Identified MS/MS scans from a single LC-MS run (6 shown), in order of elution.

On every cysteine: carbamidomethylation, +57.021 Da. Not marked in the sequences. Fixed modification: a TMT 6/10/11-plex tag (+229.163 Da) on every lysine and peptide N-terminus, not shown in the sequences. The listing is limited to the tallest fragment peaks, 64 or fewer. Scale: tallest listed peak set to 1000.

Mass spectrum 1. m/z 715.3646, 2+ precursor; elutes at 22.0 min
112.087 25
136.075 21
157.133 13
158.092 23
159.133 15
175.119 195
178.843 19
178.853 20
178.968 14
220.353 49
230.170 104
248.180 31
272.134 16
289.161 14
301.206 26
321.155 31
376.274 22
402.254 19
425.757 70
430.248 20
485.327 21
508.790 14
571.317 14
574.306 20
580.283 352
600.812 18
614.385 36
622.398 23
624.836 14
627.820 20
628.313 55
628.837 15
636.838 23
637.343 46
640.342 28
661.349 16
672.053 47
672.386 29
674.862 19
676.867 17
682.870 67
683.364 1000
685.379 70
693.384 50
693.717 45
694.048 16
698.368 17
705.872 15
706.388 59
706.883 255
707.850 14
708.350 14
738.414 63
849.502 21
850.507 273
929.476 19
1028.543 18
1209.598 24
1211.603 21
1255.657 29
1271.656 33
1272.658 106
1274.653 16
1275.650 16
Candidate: AEM(ox)DTSLVYR
Posterior probability: 0.90
Alternatives: none
Bonds covered: 4 of 9
Organism: Oceanidesulfovibrio marinus
Peak identities:
* 683.364 = p-CH4SO^2
* 175.119 = y1
* 230.170 = tag ion
* 738.414 = y6
* 628.313 = b4-CH4SO
* 321.155 = y2-NH3
* 301.206 = b1
* 112.087 = imm(R-NH3)
* 158.092 = y1-NH3
* 136.075 = imm(Y)
* 430.248 = b2
* 929.476 = b7-CH4SO
* 402.254 = a2
* 1028.543 = b8-CH4SO

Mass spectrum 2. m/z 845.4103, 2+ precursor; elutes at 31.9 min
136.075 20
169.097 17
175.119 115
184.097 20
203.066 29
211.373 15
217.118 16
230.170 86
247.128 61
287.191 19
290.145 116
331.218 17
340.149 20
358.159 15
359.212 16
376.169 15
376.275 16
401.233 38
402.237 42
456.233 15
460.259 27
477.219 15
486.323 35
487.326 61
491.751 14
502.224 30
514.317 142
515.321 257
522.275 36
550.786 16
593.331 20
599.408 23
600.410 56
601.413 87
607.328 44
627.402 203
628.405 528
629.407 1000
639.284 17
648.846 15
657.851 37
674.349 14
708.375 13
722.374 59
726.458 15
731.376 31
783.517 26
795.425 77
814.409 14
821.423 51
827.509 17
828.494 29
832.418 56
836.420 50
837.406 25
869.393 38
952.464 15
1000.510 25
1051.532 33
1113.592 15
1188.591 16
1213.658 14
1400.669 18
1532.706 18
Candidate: TEFVDMVHPDDR
Posterior probability: 0.90
Alternatives: none
Bonds covered: 9 of 11
Peak identities:
* 290.145 = y2
* 175.119 = y1
* 230.170 = tag ion
* 821.423 = b5
* 607.328 = b3
* 869.393 = y7
* 1051.532 = b7
* 502.224 = y4
* 460.259 = b2
* 1400.669 = b10
* 331.218 = b1
* 639.284 = y5
* 1188.591 = b8
* 952.464 = b6

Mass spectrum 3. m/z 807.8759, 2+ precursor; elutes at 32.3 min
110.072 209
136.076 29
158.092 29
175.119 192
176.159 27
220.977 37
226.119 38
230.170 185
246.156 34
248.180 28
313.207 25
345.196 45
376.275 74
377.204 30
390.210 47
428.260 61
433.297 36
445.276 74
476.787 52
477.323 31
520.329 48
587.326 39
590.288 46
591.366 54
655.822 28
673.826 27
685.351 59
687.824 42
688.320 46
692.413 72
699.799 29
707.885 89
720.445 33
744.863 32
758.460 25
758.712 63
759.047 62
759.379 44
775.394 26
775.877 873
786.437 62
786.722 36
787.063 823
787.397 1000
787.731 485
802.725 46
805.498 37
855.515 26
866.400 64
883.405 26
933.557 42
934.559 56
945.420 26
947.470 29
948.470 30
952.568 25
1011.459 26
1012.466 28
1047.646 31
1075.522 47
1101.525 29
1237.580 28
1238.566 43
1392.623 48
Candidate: M(ox)WADFEAETNR
Posterior probability: 0.90
Alternatives: none
Bonds covered: 5 of 10
Peak identities:
* 775.877 = p-CH4SO^2
* 175.119 = y1
* 230.170 = tag ion
* 866.400 = y7
* 685.351 = b4-CH4SO
* 390.210 = y3
* 590.288 = y5
* 377.204 = b1
* 158.092 = y1-NH3
Likely also present: FAM(ox)ASEEPQHIQLTASGK, charge 3, m/z 807.10; its peaks: y1 376.275, y2 433.297, y3 520.329, y4 591.366, y5 692.413, y6 805.498, y7 933.557, b7 1011.459

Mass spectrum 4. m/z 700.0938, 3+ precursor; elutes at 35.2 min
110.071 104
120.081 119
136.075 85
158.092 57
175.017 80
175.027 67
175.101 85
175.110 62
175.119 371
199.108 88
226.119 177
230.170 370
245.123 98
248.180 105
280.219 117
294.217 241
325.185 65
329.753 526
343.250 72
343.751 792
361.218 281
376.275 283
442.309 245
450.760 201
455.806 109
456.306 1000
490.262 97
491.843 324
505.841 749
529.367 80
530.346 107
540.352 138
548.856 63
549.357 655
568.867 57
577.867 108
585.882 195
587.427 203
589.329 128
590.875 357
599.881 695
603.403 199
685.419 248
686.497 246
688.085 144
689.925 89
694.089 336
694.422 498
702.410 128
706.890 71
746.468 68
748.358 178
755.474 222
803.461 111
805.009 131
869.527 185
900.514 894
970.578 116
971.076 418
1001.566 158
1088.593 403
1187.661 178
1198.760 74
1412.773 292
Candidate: KVPQVSTPTLVEVSR
Posterior probability: 0.99
Alternatives: none
Bonds covered: 12 of 14
Peak identities:
* 456.306 = b4^2
* 900.514 = y8
* 343.751 = b2^2
* 505.841 = b5^2
* 599.881 = b7^2
* 549.357 = b6^2
* 694.422 = p-NH3^3
* 1088.593 = y10
* 175.119 = y1
* 230.170 = tag ion
* 590.875 = b7-H2O^2
* 694.089 = p-H2O^3
* 1412.773 = y13
* 361.218 = y3
* 686.497 = b2
* 294.217 = b1^2
* 755.474 = b10^2
* 587.427 = b1
* 450.760 = y8^2
* 869.527 = b12^2
* 1187.661 = y11
* 226.119 = int(PQ)
* 1001.566 = y9
* 540.352 = b6-H2O^2
* 805.009 = b11^2
* 589.329 = y5
* 702.410 = y6
* 803.461 = y7
* 245.123 = y2-NH3
* 490.262 = y4
* 689.925 = b9-H2O^2
* 199.108 = int(TP)
* 1198.760 = b7
* 706.890 = y13^2
* 746.468 = b10-H2O^2
* 325.185 = int(VPQ)
* 158.092 = y1-NH3

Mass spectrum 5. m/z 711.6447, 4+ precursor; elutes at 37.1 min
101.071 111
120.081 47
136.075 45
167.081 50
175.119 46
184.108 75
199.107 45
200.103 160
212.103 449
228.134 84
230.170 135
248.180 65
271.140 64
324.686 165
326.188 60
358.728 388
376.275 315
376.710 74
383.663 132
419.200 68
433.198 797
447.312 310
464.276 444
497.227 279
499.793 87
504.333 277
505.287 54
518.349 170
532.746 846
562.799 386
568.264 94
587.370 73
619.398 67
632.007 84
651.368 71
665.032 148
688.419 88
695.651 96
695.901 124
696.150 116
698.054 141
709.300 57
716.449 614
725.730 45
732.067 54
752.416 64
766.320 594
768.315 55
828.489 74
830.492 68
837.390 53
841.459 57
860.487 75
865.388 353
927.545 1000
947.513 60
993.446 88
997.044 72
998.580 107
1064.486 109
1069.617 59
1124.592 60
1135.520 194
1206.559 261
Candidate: RFDVYVDPDKEAVVTM(ox)GAK
Posterior probability: 0.99
Alternatives: none
Bonds covered: 10 of 18
Organism: Oceanidesulfovibrio marinus
Peak identities:
* 562.799 = b7^2
* 376.275 = y1
* 447.312 = y2
* 504.333 = y3
* 324.686 = b3^2
* 665.032 = b13^3
* 698.054 = b14^3
* 230.170 = tag ion
* 688.419 = y5-CH4SO
* 632.007 = b12^3
* 860.487 = y12^2
* 828.489 = y12-CH4SO^2
* 376.710 = y5^2
* 587.370 = y4-CH4SO
* 997.044 = b13^2
* 651.368 = y4
* 752.416 = y5
* 1124.592 = b7
* 326.188 = y4^2
* 947.513 = b12^2
* 505.287 = b6^2
* 120.081 = imm(F)
* 136.075 = imm(Y)

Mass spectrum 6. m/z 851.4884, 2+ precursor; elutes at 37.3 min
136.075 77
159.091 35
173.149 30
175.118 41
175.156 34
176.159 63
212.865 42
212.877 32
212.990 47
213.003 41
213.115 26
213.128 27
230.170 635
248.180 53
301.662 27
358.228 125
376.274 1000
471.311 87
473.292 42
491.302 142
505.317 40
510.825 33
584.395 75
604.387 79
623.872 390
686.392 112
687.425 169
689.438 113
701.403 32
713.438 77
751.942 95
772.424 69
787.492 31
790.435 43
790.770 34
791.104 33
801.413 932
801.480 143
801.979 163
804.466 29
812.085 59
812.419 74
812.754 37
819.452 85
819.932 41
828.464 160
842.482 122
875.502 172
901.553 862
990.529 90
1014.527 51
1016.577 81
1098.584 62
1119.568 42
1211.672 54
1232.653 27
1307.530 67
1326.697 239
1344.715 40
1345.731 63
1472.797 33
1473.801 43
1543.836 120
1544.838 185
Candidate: QLLENADLAEK
Posterior probability: 0.90
Alternatives: none
Bonds covered: 9 of 10
Organism: Oceanidesulfovibrio marinus
Peak identities:
* 376.274 = y1
* 230.170 = tag ion
* 1326.697 = b10
* 875.502 = y6
* 358.228 = b1
* 842.482 = p-H2O^2
* 689.438 = y4
* 471.311 = b2
* 713.438 = b4
* 584.395 = b3
* 505.317 = y2
* 804.466 = y5

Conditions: Sample species: Oceanidesulfovibrio marinus. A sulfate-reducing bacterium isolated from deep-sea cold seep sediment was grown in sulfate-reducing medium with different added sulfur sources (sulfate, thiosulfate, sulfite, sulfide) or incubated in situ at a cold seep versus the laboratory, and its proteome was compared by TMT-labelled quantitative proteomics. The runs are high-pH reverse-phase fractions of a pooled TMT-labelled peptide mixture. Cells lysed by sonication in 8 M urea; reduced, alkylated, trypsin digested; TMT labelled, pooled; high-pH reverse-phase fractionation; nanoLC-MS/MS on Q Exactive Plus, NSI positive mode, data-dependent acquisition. Experimental condition: run type: fraction series; strain: CS1; material: cells. Cleaved with trypsin. Peptides were fragmented with HCD and the spectra were recorded on Q Exactive Plus.